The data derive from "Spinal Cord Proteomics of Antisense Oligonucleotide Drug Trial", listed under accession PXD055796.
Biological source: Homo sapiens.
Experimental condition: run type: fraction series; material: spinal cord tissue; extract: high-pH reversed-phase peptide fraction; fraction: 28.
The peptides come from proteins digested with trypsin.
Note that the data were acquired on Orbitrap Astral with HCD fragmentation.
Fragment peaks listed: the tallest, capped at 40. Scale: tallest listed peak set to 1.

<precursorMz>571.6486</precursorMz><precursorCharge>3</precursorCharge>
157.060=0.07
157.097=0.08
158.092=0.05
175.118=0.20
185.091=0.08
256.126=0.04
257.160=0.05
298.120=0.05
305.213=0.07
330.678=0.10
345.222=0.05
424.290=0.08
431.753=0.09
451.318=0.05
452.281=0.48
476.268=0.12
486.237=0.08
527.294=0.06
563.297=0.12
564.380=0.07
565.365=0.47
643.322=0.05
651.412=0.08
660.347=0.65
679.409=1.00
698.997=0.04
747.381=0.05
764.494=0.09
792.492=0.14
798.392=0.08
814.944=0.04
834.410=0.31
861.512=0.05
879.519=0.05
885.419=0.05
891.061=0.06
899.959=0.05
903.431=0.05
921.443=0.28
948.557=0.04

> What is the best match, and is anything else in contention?
[+304.2071]-FLNLSSSPSMAVR (prob. 0.99)

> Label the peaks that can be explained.
b3: 679.409
y6: 660.347
b1: 452.281
b2: 565.365
y8: 834.410
y9: 921.443
y1: 175.118
b4: 792.492
y5: 563.297
y4: 476.268
y6^2+: 330.678
a4: 764.494
internal PSMAV: 486.237
internal SP-28: 157.097
internal SP: 185.091
a3: 651.412
a1: 424.290
intact tag: 305.213
y1-17: 158.092
y2-17: 257.160
b5-18: 861.512
y3: 345.222
y7: 747.381
b5: 879.519
y9-18: 903.431
y6-17: 643.322